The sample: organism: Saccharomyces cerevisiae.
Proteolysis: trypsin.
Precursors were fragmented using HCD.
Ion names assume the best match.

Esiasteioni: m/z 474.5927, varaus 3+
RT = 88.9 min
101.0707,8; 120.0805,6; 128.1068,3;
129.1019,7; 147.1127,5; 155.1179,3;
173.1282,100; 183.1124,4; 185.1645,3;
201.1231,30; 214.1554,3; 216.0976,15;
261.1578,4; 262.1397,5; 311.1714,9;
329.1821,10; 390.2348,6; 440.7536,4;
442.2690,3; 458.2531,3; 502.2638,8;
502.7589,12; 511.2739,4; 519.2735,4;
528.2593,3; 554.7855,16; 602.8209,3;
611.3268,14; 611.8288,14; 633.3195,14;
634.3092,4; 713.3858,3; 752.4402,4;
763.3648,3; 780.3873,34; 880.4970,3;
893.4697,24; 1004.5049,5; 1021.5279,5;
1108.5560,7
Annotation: Imm-Q at 101.0707, Imm-F at 120.0805, y(1)-H2O at 129.1019, y(1) at 147.1127, a(2) at 173.1282, b(2)-H2O at 183.1124, b(2) at 201.1231, int. SQ at 216.0976, int. IF at 261.1578, y(2) at 262.1397, int. LSQ-H2O at 311.1714, int. LSQ at 329.1821, y(3) at 390.2348, int. LSQI at 442.2690, y(8)-H2O^2 at 502.2638, y(8)-NH3^2 at 502.7589, y(8)^2 at 511.2739, y(4) at 519.2735, y(9)^2 at 554.7855, y(10)^2 at 611.3268, y(10)^2 isotope at 611.8288, y(5) at 633.3195, y(6)-NH3 at 763.3648, y(6) at 780.3873, y(7) at 893.4697, y(8)-NH3 at 1004.5049, y(8) at 1021.5279, y(9) at 1108.5560
Sequence: TVLSQIFNEKDK (very high)
Elemental formula: C63H104N16O21
Theoretical neutral mass: 1420.7562 Da
Error: +0.1 ppm
Share of listed intensity explained: 91%
Cleavages seen: 10 of 11
Measured neutral mass: 1420.756 Da
Order not fixed by the main ion series: T1-V2